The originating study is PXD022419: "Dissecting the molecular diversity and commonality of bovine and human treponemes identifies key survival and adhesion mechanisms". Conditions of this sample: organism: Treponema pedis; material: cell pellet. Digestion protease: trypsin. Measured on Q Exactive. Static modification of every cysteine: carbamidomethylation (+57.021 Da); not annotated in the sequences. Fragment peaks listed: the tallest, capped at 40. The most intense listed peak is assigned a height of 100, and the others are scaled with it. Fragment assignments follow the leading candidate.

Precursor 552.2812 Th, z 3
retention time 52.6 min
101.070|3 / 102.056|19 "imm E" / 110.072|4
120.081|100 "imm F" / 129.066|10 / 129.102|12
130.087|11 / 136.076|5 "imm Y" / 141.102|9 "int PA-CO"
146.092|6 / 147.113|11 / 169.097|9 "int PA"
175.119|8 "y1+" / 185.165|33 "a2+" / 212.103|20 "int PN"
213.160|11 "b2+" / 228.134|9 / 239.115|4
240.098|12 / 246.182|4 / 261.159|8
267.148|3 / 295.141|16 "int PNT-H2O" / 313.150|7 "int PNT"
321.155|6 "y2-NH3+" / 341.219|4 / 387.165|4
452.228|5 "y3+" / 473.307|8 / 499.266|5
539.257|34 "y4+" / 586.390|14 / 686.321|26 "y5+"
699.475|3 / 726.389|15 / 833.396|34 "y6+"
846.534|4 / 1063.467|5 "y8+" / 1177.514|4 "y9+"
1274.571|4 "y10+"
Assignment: VLPAPNTEFFSNYR
Reliability: 99%
Lower-ranked matches: nothing close
Modified residues: none
Formula: C77H111N19O22
Calculated monoisotopic mass: 1653.8151 Da
Error: +4.0 ppm
Bonds covered: 9 of 13
From protein: Lipoprotein (TPE_2796, S6A2D3)
Observed mass: 1653.822 Da
Order not shown by the fragments: V1-L2, P3-A4, T7-E8, N12-Y13